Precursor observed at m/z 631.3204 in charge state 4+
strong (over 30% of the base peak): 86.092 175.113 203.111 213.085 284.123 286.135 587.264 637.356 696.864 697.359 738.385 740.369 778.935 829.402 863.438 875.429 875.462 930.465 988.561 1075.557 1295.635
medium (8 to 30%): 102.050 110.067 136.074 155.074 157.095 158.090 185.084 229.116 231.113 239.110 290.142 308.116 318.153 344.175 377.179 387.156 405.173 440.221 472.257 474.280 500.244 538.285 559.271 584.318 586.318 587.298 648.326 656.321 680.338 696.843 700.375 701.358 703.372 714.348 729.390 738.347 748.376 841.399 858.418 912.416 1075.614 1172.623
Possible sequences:
1. DPAVGFLETISPGYSIHTYLWR | 99%
Monoisotopic mass: 2521.2642 Da
Precursor mass error: -4.6 ppm
Share of listed intensity explained: 50%
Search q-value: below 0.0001
Source protein: Lysosomal acid glucosylceramidase (GBA1, P04062)
Peak annotations: 284.123 = b3+; 738.385 = y5+; 1075.557 = y8+; 875.462 = y6+; 740.369 = y12++; 930.465 = b9+; 697.359 = y11++ iso1; 696.864 = y11++; 1295.635 = y10+; 637.356 = y4+; 829.402 = b8+; 213.085 = b2+; 700.375 = b7+; 405.173 = int SPGY; 136.074 = imm(Y); 440.221 = b5+; 858.418 = y6-NH3+; 648.326 = y10++; 474.280 = y3+; 344.175 = y2-NH3+; 158.090 = y1-NH3+; 472.257 = int PAVGF; 239.110 = int HT; 538.285 = y8++; 157.095 = int VG

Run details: Taxonomy: Homo sapiens. Cleavage enzyme: trypsin. Data acquired on TripleTOF 5600.